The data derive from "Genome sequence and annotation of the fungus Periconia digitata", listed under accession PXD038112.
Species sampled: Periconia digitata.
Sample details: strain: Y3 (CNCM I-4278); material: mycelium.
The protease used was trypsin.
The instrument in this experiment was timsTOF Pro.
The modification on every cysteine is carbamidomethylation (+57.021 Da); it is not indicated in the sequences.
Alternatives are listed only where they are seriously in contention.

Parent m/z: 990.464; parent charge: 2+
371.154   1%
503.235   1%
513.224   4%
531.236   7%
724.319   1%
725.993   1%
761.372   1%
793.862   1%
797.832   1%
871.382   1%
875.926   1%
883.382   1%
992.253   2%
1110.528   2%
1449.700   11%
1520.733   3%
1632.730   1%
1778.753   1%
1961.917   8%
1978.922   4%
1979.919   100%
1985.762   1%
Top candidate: ETTGAAPNQYNESETLVR (prob. 60%) / something unlisted (prob. 40%)
Observed mass: 1978.913 Da
Identified fragments: 371.154 is b4-H2O; 513.224 is b6-H2O; 531.236 is b6; 724.319 is b8-H2O; 1110.528 is y9; 1449.700 is y12; 1520.733 is y13; 1979.919 is prec